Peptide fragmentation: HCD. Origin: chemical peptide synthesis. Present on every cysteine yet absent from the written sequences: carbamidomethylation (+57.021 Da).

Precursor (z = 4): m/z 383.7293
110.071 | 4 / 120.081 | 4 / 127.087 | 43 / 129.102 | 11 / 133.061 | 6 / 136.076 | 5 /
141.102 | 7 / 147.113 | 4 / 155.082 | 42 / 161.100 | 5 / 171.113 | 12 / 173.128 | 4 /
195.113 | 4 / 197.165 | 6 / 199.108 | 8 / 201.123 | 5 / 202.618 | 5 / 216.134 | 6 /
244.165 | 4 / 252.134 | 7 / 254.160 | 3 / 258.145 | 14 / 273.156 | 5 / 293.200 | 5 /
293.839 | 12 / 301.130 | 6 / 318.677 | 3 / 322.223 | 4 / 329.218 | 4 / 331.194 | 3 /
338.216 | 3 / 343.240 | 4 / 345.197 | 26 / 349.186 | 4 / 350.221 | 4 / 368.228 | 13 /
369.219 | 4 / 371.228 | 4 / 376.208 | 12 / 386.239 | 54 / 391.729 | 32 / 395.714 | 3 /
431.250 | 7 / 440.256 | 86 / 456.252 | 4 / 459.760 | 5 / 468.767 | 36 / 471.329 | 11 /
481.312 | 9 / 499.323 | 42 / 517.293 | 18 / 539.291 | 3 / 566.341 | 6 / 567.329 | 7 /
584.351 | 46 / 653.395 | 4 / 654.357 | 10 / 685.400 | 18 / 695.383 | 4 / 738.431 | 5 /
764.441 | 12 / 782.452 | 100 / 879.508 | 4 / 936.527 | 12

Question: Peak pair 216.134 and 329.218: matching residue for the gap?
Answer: The gap amounts to 113.084; the matching residue is leucine or isoleucine (L/I) at residue mass 113.084.

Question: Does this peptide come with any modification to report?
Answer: The answer is no.

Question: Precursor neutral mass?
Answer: With 1.00728 as the proton mass, (m/z − 1.00728) × 4 = 1530.888 Da.

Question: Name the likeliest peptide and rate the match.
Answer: KSLGLPGPPTPRSPK - confident, 99%

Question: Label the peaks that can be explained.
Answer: 127.09: int. PG-CO, 129.10: y(1)-H2O+, 147.11: y(1)+, 155.08: int. PG, 171.11: int. LG, 173.13: int. SL-CO, 195.11: int. PP, 199.11: b(2)-NH3+, 201.12: int. SL, 216.13: b(2)+, 244.17: y(2)+, 252.13: int. PGP, 254.16: int. PR, 258.15: int. SLG, 293.84: y(8)+++, 329.22: b(3)+, 331.19: y(3)+, 345.20: y(10)+++, 349.19: int. PGPP, 368.23: b(4)-H2O+, 371.23: int. SLGL, 386.24: b(4)+, 391.73: y(7)++, 431.25: y(8)-H2O++, 440.26: y(8)++, 459.76: y(9)-H2O++, 468.77: y(9)++, 471.33: a(5)+, 481.31: b(5)-H2O+, 499.32: b(5)+, 517.29: y(10)++, 539.29: int. PTPRS, 566.34: y(5)-H2O+, 567.33: y(5)-NH3+, 584.35: y(5)+, 653.40: b(7)+, 685.40: y(6)+, 764.44: y(7)-H2O+, 782.45: y(7)+, 879.51: y(8)+, 936.53: y(9)+

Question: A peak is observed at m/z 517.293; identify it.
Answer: That peak, m/z 517.293, is y(10)++: the last 10 residues (PGPPTPRSPK), charge 2+.

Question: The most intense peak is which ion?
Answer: The signal at m/z 782.452 corresponds to y(7)+, namely the last 7 residues (PTPRSPK), charge 1+.